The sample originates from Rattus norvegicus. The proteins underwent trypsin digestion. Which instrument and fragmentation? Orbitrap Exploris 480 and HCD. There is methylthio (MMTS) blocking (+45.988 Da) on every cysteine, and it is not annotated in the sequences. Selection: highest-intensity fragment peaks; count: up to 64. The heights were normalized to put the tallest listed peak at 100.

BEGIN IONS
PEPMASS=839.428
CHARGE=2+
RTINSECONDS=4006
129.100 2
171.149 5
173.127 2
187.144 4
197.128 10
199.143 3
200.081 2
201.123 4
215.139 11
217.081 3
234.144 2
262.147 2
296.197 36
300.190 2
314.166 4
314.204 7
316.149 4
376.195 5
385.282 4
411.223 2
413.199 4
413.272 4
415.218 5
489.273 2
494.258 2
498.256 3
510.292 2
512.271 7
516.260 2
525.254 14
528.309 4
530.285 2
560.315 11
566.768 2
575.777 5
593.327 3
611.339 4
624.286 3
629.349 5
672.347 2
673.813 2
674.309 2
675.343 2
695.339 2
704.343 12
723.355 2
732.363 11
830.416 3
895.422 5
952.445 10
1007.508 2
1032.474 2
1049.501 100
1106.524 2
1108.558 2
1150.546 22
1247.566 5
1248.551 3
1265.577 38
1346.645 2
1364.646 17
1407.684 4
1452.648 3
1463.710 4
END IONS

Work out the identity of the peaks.
262.147  y(2)
376.195  y(3)
489.273  y(4)
560.315  y(5)
675.343  y(6)
732.363  y(7)
895.422  y(8)
952.445  y(9)
1049.501  y(10)
525.254  y(10)(2+)
1150.546  y(11)
575.777  y(11)(2+)
1265.577  y(12)
1364.646  y(13)
1463.710  y(14)
215.139  b(2)
314.204  b(3)
413.272  b(4)
528.309  b(5)
629.349  b(6)
1032.474  y(10)-NH3
566.768  y(11)-H2O(2+)
1247.566  y(12)-H2O
1248.551  y(12)-NH3
624.286  y(12)-H2O(2+)
1346.645  y(13)-H2O
673.813  y(13)-H2O(2+)
674.309  y(13)-NH3(2+)
723.355  y(14)-H2O(2+)
197.128  b(2)-H2O
296.197  b(3)-H2O
510.292  b(5)-H2O
611.339  b(6)-H2O
187.144  a(2)
385.282  a(4)
830.416  parent-H2O(2+)
171.149  int VV-CO
173.127  int TV-CO
199.143  int VV
201.123  int TV
217.081  int DT
300.190  int TVV
316.149  int VDT
415.218  int TVVD

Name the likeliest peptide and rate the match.
- LTVVDTPGYGDAINSR 99%